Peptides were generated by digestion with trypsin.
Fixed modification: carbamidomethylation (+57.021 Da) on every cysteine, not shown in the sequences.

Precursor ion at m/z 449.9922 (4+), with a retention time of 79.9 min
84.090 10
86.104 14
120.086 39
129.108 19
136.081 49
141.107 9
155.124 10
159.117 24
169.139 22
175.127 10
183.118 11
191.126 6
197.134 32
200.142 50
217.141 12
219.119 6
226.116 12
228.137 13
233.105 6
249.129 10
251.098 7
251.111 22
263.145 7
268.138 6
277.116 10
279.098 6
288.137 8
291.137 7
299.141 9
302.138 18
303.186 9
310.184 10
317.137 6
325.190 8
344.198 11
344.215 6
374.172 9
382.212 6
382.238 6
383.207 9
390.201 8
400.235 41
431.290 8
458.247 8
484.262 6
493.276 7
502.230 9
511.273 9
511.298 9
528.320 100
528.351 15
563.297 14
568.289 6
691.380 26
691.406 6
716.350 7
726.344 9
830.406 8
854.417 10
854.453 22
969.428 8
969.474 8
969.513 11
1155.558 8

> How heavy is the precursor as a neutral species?
(m/z − 1.00728) × 4 = 1795.940 Da.

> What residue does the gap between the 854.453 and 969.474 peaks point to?
The match is aspartate (D): gap 115.021, residue mass 115.027.

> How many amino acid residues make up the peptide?
Length: 15 residues.

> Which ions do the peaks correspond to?
y4 = 528.320, y5 +Y = 691.380, y6 +Y = 854.453, y7 +D = 969.474, y9 +SV = 1155.558, b2 +NI = 228.137, b3 +P = 325.190, y4-NH3 = 511.298, a2 = 200.142, internal SVD = 302.138, internal PVF = 344.198, internal PQR = 382.212

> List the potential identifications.
NIPVFASVDYYPQRK
Confidence: very high
Other contenders: n/a

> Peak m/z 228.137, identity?
The peak at m/z 228.137 comes from b2, that is, the first 2 residues (NI), charge 1+.

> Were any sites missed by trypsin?
1, after R14.

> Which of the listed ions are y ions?
y4, y5, y6, y7 and y9.

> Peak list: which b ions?
b2 and b3.